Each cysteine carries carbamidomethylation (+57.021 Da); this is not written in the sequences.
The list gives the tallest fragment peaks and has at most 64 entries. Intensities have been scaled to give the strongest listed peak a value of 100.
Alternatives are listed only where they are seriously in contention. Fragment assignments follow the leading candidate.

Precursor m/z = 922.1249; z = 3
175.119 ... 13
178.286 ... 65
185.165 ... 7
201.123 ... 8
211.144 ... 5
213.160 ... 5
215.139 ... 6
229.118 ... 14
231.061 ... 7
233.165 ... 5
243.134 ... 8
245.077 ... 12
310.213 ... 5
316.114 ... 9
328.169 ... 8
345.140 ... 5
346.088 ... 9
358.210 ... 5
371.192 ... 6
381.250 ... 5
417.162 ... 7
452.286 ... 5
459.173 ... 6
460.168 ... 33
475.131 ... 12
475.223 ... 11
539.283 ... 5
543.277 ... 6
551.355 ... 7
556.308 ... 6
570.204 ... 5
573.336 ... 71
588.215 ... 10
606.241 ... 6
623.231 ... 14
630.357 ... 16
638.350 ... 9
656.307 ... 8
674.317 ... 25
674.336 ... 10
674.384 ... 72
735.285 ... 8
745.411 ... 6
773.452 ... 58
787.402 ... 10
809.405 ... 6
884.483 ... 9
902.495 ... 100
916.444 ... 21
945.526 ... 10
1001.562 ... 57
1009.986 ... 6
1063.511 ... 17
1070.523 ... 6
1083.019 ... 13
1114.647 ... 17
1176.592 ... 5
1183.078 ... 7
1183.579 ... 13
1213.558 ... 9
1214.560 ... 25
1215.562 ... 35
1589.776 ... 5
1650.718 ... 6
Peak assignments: {"y1": 175.119, "y5": 573.336, "y6": 674.384, "y7": 773.452, "y8": 902.495, "y9": 1001.562, "y10": 1114.647, "b4": 475.223, "b6": 674.317, "b7": 787.402, "b8": 916.444, "b9": 1063.511, "b10": 1176.592, "b14": 1650.718, "y3-NH3": 358.210, "y5-NH3": 556.308, "y8-H2O": 884.483, "b3-H2O": 328.169, "b6-H2O": 656.307, "internal LV-CO": 185.165, "internal VT": 201.123, "internal LV": 213.160, "internal TL": 215.139, "internal ID": 229.118, "internal DD": 231.061, "internal LE": 243.134, "internal DE": 245.077, "internal DDD": 346.088, "internal LEQ": 371.192, "internal IDDD": 459.173, "internal DDDE": 475.131}
Peptide matches:
- MTLEQALEFIDDDELVEVTPTSIR [99%]
Mods: none | Molecular formula: C120H194N28O44S | Calculated mass: 2763.3524 Da | Error: +0.2 ppm | Intensity explained: 62% | Bonds covered: 13 of 23 | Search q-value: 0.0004 | Residues whose order the peaks leave open: M1-E4, Q5-A6, D11-E14, P20-I23

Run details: Sample source (organism): Escherichia coli. Recorded for this sample: run type: fraction series; strain: K12; material: affinity pull-down eluate from cell lysate; genotype: SPA-tagged nusG; treatment: anti-FLAG pull-down, bait NusG; extract: sulfo-SDA crosslinked tryptic peptides, peptide size exclusion fraction; fraction: SEC fraction 06. Enzyme used for proteolysis: trypsin. The measurements were made on Orbitrap Fusion Lumos.